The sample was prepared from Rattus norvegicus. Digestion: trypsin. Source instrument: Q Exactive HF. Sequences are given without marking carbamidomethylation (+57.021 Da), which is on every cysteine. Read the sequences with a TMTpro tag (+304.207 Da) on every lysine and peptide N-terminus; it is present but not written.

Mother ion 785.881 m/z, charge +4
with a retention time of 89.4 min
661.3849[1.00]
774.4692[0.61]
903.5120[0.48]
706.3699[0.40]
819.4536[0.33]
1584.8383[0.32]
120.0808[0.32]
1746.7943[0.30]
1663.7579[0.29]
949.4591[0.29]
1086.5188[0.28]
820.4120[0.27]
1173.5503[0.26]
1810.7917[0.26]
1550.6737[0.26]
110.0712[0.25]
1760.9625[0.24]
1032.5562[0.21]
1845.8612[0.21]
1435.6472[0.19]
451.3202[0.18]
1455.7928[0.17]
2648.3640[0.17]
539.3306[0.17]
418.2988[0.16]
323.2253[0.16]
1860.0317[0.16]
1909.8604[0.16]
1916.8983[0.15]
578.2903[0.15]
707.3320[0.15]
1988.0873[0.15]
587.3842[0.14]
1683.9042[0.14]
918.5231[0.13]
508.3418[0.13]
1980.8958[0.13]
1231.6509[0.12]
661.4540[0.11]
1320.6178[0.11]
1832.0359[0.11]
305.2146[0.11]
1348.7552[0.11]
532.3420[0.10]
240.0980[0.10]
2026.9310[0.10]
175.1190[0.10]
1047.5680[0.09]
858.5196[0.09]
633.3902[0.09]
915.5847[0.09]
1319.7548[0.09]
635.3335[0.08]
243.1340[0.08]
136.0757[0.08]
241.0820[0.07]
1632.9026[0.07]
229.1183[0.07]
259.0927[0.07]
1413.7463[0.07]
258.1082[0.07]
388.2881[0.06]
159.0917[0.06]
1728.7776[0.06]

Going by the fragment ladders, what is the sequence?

Precursor at m/z 785.881 and 4+, hence neutral mass 3139.495 Da.

Series: y; read from: C-terminus; start: water plus a proton (19.018):
y1 175.1190: +156.1012 = R
y? 578.2903: +403.1713 = an unresolved gap
y? 707.3320: +129.0417 = E
y? 820.4120: +113.0800 = L/I
y? 949.4591: +129.0471 = E
y? 1086.5188: +137.0597 = H
y? 1173.5503: +87.0315 = S
y? 1320.6178: +147.0675 = F
y? 1435.6472: +115.0294 = D
y? 1550.6737: +115.0265 = D
y? 1663.7579: +113.0842 = L/I
y? 1810.7917: +147.0338 = M(+15.99)
y? 1909.8604: +99.0687 = V
y? 1980.8958: +71.0354 = A
From the end of the y ladder to the whole peptide (MH+): 1159.61 = an unresolved gap

With a proton (1.007) as the starting point, the b ladder from the N-terminus reads:
b1 418.2988: +417.2915 = L/I with the terminal +304.21
b? 532.3420: +114.0432 = perhaps N, or G + G
b? 661.3849: +129.0429 = E
b? 774.4692: +113.0843 = L/I
b? 903.5120: +129.0428 = E
b? 1032.5562: +129.0442 = E
b? 1231.6509: +199.0947 = perhaps A + Q (order unknown)

Joining the ladders at b 1032.5562 and y 1980.8958: 128.06 = Q

Putting the steps together: L[114.0432 Da]ELEEQAVM[Oxidation]LDDFSHELE[403.1713 Da]R. This is not a full sequence. L = Leu or Ile.

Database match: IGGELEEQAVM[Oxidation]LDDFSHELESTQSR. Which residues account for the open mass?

- GG: calculated 114.043, observed 114.0432
- STQS: calculated 403.170, observed 403.1713
Its calculated mass is 3139.494 Da, and the precursor gives 3139.495.

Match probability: 99%
Fragment annotation:
110.07: imm. H
120.08: imm. F
175.12: y1
229.12: internal LD
240.10: internal EQ-H2O
241.08: internal EE-H2O
243.13: internal EL
258.11: internal EQ
259.09: internal EE
305.21: cleaved tag
418.30: b1
532.34: b3
578.29: y5
633.39: a4
661.38: b4
707.33: y6
774.47: b5
820.41: y7
903.51: b6
949.46: y8
1032.56: b7
1086.52: y9
1173.55: y10
1231.65: b9
1320.62: y11
1435.65: y12
1550.67: y13
1663.76: y14
1746.79: y15-CH4SO
1810.79: y15
1845.86: y16-CH4SO
1909.86: y16
1916.90: y17-CH4SO
1980.90: y17